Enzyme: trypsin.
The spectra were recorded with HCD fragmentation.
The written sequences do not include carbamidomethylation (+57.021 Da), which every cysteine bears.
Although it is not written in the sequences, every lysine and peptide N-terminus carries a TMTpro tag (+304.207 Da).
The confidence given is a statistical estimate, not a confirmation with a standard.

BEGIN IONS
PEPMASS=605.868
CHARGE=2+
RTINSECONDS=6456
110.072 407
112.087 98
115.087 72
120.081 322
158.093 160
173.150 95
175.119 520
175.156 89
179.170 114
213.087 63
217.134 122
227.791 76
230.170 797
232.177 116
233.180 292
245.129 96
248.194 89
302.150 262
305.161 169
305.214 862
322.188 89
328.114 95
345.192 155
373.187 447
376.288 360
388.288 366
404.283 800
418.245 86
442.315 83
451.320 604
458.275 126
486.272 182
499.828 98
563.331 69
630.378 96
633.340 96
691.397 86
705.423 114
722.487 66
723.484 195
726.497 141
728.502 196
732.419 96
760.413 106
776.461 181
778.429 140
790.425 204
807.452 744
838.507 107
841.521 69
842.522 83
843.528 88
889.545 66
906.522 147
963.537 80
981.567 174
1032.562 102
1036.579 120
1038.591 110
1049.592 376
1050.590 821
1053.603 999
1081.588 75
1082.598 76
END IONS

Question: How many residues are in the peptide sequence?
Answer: A total of 8 residues.

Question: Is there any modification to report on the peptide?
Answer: None to report.

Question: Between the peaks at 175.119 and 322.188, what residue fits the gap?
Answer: Between the peaks lies a gap of 147.069, matching phenylalanine (F), for which the residue mass is 147.068.

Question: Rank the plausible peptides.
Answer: VPFGALFR
Estimated probability: 99%
Runners-up: n/a

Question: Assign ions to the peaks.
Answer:
305.214,tag ion
404.283,b1
807.452,y7
175.119,y1
373.187,internal PFGA
376.288,a1
120.081,F immonium
302.150,internal PFG
790.425,y7-NH3
486.272,internal PFGAL
776.461,b5
305.161,y2-NH3
158.093,y1-NH3
705.423,b4
112.087,R-NH3 immonium
633.340,internal PFGALF
322.188,y2
418.245,y3-NH3
563.331,y5
889.545,b6

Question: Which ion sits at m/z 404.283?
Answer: m/z 404.283 corresponds to b1, i.e. the first residue (V), charge 1+.

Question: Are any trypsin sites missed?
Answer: None.

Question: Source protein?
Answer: Peroxiredoxin-like 2C (PRXL2C, Q7RTV5, Homo sapiens), residues 47 to 54.